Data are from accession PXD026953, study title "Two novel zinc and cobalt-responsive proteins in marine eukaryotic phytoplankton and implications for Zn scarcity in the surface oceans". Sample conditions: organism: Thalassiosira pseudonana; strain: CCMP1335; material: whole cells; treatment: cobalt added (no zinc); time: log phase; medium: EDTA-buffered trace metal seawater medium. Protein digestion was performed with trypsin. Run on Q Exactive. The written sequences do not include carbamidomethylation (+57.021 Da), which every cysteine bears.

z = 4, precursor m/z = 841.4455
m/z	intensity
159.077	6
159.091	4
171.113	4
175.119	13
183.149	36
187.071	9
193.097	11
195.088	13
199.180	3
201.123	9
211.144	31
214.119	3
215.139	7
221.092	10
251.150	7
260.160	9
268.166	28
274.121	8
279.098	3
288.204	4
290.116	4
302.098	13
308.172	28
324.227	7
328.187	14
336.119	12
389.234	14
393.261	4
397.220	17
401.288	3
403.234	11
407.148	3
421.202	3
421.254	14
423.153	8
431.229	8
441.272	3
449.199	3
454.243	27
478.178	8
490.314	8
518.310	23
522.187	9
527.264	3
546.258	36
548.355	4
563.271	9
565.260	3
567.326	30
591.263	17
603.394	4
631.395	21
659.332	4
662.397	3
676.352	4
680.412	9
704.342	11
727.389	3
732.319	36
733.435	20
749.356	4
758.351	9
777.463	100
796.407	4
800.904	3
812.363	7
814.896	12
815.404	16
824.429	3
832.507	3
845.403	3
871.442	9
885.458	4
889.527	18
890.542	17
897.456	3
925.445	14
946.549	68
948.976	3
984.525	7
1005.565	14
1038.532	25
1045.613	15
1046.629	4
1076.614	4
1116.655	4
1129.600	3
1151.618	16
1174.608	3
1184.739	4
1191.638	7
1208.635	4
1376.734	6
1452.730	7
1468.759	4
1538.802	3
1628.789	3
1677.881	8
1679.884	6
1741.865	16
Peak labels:
y2 +LQ: 260.160
y3 +H: 397.220
y4 +G: 454.243
y5 +I: 567.326
y6 +I: 680.412
y7 +P: 777.463
y7^2+: 389.234
y8 +L: 890.542
y9 +D: 1005.565
y10 +A: 1076.614
y11 +D: 1191.638
b3 +AAM[Oxidation]: 290.116
b5 +MG: 478.178
b6 +I: 591.263
b7 +L: 704.342
b14^2+: 758.351
b15 +I: 1628.789
b15^2+: 814.896
b16 +I: 1741.865
b16^2+: 871.442
y11-NH3: 1174.608
b6-CH4SO: 527.264
b14-H2O^2+: 749.356
b16-CH4SO: 1677.881
a6: 563.271
a7: 676.352
PLG internal: 268.166
DAD internal: 302.098
IGH internal: 308.172
IIP internal: 324.227
GYD internal: 336.119
IIGH internal: 421.254
LGLM[Oxidation] internal: 431.229
PIIGH internal: 518.310
PLGYD internal: 546.258
PIIGHL internal: 631.395
b15^2+ M+1: 815.404
Call: AAM[Oxidation]MGILGLM[Oxidation]VHEEIIPLGYDADLPIIGHLQ (45%); alternatively AAMM[Oxidation]GILGLM[Oxidation]VHEEIIPLGYDADLPIIGHLQ (45%)
These differ only in where the modification sits.
Precursor neutral mass: 3361.753 Da